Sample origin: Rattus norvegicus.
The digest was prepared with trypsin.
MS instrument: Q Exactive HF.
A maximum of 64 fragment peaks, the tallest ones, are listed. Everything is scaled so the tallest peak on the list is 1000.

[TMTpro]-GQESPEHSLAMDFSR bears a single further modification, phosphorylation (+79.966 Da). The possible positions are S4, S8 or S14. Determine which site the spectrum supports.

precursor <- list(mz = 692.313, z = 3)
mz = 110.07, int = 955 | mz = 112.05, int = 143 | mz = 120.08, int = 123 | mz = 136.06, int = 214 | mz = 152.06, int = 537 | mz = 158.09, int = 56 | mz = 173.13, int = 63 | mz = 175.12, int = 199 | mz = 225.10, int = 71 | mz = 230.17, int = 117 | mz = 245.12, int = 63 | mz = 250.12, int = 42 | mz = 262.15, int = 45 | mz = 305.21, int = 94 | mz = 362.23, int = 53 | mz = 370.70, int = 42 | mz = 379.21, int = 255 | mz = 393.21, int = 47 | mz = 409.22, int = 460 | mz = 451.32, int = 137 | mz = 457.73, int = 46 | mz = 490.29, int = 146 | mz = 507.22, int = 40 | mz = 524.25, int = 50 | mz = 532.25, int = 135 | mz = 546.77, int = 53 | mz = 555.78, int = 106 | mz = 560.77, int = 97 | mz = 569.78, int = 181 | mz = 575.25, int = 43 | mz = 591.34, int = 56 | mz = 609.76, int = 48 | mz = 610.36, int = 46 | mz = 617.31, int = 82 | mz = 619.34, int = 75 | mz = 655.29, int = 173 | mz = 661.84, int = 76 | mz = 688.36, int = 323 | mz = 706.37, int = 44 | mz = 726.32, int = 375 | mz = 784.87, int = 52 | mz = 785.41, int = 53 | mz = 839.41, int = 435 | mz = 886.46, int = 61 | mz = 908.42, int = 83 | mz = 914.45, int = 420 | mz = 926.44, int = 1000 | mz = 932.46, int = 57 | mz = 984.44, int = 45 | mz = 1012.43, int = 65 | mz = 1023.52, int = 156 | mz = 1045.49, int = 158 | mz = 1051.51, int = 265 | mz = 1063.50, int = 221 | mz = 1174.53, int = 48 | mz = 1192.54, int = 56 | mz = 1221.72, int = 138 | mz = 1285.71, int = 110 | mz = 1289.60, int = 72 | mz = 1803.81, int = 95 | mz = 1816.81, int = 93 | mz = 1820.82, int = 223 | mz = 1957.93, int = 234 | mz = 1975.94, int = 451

The site is S4, and the peptide is written [TMTpro]-GQES[Phospho]PEHSLAMDFSR. There is a fit between y9^2 at 532.25, y8 at 926.44 and y9 at 1063.50 and S4, and none between y9^2 at 532.25, y8 at 926.44 and y9 at 1063.50 and S8. y3 at 409.22, y7 at 839.41 and y8 at 926.44 will fit S4 but will not fit S14.

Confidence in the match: 99%
Annotation: immonium H = 110.07, immonium F = 120.08, y1-NH3 = 158.09, y1 = 175.12, internal-HS = 225.10, y2-NH3 = 245.12, y2 = 262.15, intact tag = 305.21, b1 = 362.23, y3 = 409.22, b2 = 490.29, y4-NH3 = 507.22, y4 = 524.25, y9^2 = 532.25, b8-H3PO4^2 = 569.78, b7^2 = 575.25, a3 = 591.34, b8-H2O^2 = 609.76, b3 = 619.34, y5 = 655.29, b10-H3PO4^2 = 661.84, b4-H3PO4 = 688.36, y6 = 726.32, b12-H3PO4^2 = 784.87, b5-H3PO4 = 785.41, y7 = 839.41, b6-H3PO4 = 914.45, y8 = 926.44, a6 = 984.44, b6 = 1012.43, y9-H2O = 1045.49, b7-H3PO4 = 1051.51, y9 = 1063.50, y10-H2O = 1174.53, y10 = 1192.54, y11 = 1289.60